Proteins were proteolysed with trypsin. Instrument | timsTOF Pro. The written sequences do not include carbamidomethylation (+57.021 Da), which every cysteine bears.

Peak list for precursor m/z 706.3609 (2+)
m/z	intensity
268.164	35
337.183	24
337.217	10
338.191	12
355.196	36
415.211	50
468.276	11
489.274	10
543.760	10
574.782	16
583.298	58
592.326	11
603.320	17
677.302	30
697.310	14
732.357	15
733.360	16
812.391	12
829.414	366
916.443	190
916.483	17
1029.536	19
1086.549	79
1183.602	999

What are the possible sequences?
VEPGLSPENSQVR, probability 99%

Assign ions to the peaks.
268.164 is int PGL, 355.196 is int PGLS, 415.211 is y7 2+, 489.274 is y4, 583.298 is b6, 603.320 is y5, 732.357 is y6, 812.391 is y7-NH3, 829.414 is y7, 916.443 is y8, 1029.536 is y9, 1086.549 is y10, 1183.602 is y11

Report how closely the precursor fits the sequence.
Referenced to the computed m/z of 706.3624, the error is -2.2 ppm.

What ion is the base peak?
m/z 1183.602 is y11: the last 11 residues (PGLSPENSQVR), charge 1+.